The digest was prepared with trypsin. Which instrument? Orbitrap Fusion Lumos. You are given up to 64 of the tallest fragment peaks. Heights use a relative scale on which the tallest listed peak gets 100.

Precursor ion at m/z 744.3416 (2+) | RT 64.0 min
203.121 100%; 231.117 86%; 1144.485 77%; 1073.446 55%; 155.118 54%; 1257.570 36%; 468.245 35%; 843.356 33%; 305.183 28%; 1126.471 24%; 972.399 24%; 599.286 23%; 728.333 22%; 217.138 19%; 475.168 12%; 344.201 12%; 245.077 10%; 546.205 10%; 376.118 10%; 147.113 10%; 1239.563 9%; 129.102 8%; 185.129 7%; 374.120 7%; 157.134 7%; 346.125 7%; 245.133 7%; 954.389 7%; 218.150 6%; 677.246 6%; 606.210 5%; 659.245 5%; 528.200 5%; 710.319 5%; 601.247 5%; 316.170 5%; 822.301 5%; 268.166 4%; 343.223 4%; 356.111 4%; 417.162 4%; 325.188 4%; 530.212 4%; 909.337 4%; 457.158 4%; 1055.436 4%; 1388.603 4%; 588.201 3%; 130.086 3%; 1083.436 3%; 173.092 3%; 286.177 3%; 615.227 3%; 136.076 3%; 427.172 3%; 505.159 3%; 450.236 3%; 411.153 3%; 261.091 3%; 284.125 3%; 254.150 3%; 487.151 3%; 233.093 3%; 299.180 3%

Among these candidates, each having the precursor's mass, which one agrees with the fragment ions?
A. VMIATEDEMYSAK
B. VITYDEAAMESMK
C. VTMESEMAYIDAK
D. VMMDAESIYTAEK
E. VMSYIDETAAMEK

Selected: A, VMIATEDEMYSAK. b and y ion matches: 14 for A, 2 for B, 3 for C, 4 for D and 4 for E.

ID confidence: very high
Annotation: y1-H2O 129.10, y1-NH3 130.09, Y immonium 136.08, y1 147.11, internal-IA-CO 157.13, internal-AT 173.09, internal-IA 185.13, a2 203.12, internal-MI-CO 217.14, y2 218.15, b2 231.12, internal-EM-CO 233.09, internal-ED 245.08, internal-MI 245.13, internal-EM 261.09, internal-IAT-H2O 268.17, internal-IAT 286.18, y3 305.18, internal-MIA 316.17, b3 344.20, internal-TED 346.13, internal-EDE-H2O 356.11, internal-EDE 374.12, internal-DEM 376.12, internal-ATED 417.16, y4-H2O 450.24, y4 468.25, internal-TEDE 475.17, internal-EDEM 505.16, y5 599.29, y6-H2O 710.32, y6 728.33, y7 843.36, y8-H2O 954.39, y8 972.40, y9-H2O 1055.44, y9 1073.45, y10-H2O 1126.47, y10 1144.49, y11-H2O 1239.56, y11 1257.57, y12 1388.60